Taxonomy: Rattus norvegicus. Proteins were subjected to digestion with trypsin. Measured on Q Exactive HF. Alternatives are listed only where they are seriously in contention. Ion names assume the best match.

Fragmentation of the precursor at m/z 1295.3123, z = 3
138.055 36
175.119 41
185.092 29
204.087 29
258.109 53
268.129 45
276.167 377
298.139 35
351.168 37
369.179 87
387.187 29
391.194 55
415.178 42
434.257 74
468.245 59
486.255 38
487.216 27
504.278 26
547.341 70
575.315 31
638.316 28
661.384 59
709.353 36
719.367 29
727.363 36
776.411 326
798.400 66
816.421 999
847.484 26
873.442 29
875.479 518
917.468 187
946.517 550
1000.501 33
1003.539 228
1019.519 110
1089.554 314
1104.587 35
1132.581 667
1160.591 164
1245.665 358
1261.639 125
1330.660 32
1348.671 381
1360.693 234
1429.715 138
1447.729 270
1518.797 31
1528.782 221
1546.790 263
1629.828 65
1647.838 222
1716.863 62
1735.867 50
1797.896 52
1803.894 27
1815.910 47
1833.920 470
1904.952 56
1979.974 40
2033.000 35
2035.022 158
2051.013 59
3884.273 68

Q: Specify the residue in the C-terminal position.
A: Arginine [R].

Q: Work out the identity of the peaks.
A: y1 +R at 175.119 | y2 +T at 276.167 | y3 +D at 391.194 | y4 +I at 504.278 | y5 +A at 575.315 | y7 +GS at 719.367 | y8 +P at 816.421 | y9 +T at 917.468 | y11 +AT at 1089.554 | y12 +A at 1160.591 | y13 +T at 1261.639 | y14 +S at 1348.671 | y19 at 1833.920 | y20 +A at 1904.952 | b1 +(+304.21)-E at 434.257 | b2 +I at 547.341 | b3 +N at 661.384 | b4 +D at 776.411 | b5 +V at 875.479 | b6 +A at 946.517 | b7 +G at 1003.539 | b8 +E at 1132.581 | b9 +I at 1245.665 | b10 +D at 1360.693 | b11 +S at 1447.729 | b12 +V at 1546.790 | b13 +T at 1647.838 | b17 at 1979.974 | b18 +A at 2051.013 | y10-H2O at 1000.501 | y14-H2O at 1330.660 | y19-H2O at 1815.910 | b11-H2O at 1429.715 | b12-H2O at 1528.782 | b13-H2O at 1629.828 | b14-H2O at 1716.863 | b15-H2O at 1803.894 | b18-H2O at 2033.000 | a5 at 847.484 | a8 at 1104.587 | a12 at 1518.797 | internal-PS at 185.092 | internal-AGE at 258.109 | internal-PSTT at 387.187 | internal-PSTTV at 486.255

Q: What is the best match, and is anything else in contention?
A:
1. (+304.21)-EINDVAGEIDSVTSSGTAPSTTVSTAATTPGSAIDTR [99%]

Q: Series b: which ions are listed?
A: b1, b2, b3, b4, b5, b6, b7, b8, b9, b10, b11, b12, b13, b17 and b18.

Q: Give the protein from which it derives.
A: Centrosomal protein 170 (Cep170, A0A0G2K315), residues 1367 to 1403.

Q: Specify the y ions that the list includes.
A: y1, y2, y3, y4, y5, y7, y8, y9, y11, y12, y13, y14, y19 and y20.

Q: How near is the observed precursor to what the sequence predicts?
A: By calculation the m/z is 1295.3120, which means an error of +0.2 ppm.